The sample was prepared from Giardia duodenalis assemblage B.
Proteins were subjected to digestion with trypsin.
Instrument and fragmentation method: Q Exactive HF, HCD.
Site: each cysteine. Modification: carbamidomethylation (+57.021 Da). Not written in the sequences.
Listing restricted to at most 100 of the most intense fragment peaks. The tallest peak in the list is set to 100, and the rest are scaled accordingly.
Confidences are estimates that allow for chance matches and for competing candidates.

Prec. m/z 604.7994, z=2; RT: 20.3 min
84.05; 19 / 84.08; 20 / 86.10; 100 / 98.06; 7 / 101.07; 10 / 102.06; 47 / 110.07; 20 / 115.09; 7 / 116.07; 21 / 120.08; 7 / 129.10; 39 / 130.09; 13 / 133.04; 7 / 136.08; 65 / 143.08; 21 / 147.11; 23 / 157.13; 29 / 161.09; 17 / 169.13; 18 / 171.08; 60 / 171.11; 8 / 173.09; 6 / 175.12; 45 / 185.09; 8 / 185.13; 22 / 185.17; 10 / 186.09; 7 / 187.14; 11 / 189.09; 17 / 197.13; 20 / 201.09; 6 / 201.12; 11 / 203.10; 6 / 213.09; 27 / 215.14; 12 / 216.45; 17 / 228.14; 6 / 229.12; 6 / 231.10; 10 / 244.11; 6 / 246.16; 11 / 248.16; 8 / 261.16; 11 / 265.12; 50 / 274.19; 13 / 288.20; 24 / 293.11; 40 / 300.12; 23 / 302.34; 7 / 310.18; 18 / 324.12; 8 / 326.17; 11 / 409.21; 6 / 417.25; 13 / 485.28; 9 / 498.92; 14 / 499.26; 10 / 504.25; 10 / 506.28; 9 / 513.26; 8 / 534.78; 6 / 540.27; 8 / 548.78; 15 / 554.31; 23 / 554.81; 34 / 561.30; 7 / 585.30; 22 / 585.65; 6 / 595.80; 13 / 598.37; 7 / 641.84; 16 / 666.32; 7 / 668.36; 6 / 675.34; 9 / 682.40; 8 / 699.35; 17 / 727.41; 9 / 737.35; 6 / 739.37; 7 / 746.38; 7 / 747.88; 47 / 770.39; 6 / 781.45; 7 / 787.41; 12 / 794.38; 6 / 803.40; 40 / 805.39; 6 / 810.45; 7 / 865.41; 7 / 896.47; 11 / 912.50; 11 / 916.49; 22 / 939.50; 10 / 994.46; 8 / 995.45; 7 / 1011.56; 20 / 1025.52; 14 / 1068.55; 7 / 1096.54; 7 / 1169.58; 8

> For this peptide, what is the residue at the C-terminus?
Arginine [R].

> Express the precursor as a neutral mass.
First m/z − 1.00728, then × 2: 1207.584 Da.

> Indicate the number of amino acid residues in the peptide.
10 residues long.

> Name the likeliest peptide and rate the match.
  LTEAQENTFR, probability 0.99

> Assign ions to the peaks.
84.05 is imm(E-H2O), 86.10 is imm(L/I), 101.07 is imm(Q), 102.06 is imm(E), 120.08 is imm(F), 175.12 is y1, 187.14 is a2, 197.13 is b2-H2O, 215.14 is b2, 326.17 is b3-H2O, 666.32 is y5, 794.38 is y6, 865.41 is y7, 994.46 is y8
Probably mixed in: STEPDLTEEQKHEIR, 3+, precursor 604.63. Ions: 189.09 is b2, 288.20 is y2, 417.25 is y3, 554.31 is y4, 682.40 is y5, 810.45 is y6, 939.50 is y7, 1068.55 is y8